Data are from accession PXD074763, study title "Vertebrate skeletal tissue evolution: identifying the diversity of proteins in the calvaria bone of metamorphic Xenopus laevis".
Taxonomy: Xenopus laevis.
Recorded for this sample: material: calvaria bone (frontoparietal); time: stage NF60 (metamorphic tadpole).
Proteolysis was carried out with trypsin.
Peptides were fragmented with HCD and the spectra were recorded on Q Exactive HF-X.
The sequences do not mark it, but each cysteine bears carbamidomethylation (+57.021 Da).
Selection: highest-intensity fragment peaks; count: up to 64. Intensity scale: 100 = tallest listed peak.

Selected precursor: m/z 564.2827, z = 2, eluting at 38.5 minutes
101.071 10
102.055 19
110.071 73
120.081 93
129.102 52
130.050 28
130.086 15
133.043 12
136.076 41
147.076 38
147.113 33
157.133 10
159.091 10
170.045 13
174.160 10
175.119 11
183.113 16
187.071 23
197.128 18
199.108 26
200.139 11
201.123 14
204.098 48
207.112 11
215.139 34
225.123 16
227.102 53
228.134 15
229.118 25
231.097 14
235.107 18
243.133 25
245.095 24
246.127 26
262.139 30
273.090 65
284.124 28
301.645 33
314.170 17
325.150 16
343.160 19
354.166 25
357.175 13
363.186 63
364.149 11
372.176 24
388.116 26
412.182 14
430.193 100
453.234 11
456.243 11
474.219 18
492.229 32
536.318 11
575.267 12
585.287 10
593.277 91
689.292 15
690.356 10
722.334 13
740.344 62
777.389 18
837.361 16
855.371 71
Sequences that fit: {"EIEVNIPEGQ": "near certain, 99%"}
PTMs: none
Molecular formula: C48H78N12O19
Calculated monoisotopic mass: 1126.5506 Da
Cleavages seen: 6 of 9
Measured neutral mass: 1126.551 Da
Peptide ends: one end was not made by the enzyme
Order not fixed by the main ion series: E1-I2, V4-N5, P7-E8
Annotated peaks:
101.071 10 immonium Q
102.055 19 a1
110.071 73 unknown
120.081 93 unknown
129.102 52 unknown
130.050 28 y1-NH3
130.086 15 unknown
133.043 12 unknown
136.076 41 unknown
147.076 38 y1
147.113 33 unknown
157.133 10 unknown
159.091 10 unknown
170.045 13 unknown
174.160 10 unknown
175.119 11 unknown
183.113 16 unknown
187.071 23 y2-NH3
197.128 18 unknown
199.108 26 unknown
200.139 11 unknown
201.123 14 unknown
204.098 48 y2
207.112 11 unknown
215.139 34 a2
225.123 16 b2-H2O
227.102 53 unknown
228.134 15 unknown
229.118 25 unknown
231.097 14 unknown
235.107 18 unknown
243.133 25 b2
245.095 24 unknown
246.127 26 unknown
262.139 30 unknown
273.090 65 unknown
284.124 28 int. PEG
301.645 33 unknown
314.170 17 unknown
325.150 16 int. EVN-H2O
343.160 19 int. EVN
354.166 25 b3-H2O
357.175 13 unknown
363.186 63 unknown
364.149 11 unknown
372.176 24 b3
388.116 26 unknown
412.182 14 y4-H2O
430.193 100 y4
453.234 11 b4-H2O
456.243 11 int. IEVN
474.219 18 unknown
492.229 32 unknown
536.318 11 unknown
575.267 12 unknown
585.287 10 b5
593.277 91 unknown
689.292 15 unknown
690.356 10 unknown
722.334 13 unknown
740.344 62 unknown
777.389 18 unknown
837.361 16 unknown
855.371 71 unknown